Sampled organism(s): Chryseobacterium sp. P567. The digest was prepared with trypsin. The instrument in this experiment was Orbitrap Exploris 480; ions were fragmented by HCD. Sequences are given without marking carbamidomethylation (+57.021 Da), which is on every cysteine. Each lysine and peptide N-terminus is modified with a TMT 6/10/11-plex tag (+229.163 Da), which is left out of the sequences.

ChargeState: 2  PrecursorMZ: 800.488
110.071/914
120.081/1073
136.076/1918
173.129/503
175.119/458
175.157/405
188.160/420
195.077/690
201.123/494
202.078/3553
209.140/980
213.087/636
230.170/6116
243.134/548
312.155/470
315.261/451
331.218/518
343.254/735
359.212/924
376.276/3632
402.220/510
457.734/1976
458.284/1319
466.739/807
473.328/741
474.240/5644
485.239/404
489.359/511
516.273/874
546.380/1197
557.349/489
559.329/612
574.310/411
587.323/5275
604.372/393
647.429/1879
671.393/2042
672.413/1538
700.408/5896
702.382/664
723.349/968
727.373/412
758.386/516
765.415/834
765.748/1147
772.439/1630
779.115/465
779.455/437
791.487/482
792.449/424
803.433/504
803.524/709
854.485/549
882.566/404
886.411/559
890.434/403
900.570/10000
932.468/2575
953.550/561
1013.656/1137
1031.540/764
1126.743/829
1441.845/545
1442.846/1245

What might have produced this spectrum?
EN[Deamidated]LLPGVTGLK (0.99)

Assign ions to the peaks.
376.28 y1 | 489.36 y2 | 546.38 y3 | 647.43 y4 | 803.52 y6 | 900.57 y7 | 1013.66 y8 | 1126.74 y9 | 359.21 b1 | 474.24 b2 | 587.32 b3 | 700.41 b4 | 854.49 b6 | 953.55 b7 | 882.57 y7-H2O | 779.46 b5-H2O | 331.22 a1 | 559.33 a3 | 672.41 a4 | 791.49 precursor-H2O 2+ | 173.13 internal VT-CO | 201.12 internal VT | 230.17 cleaved tag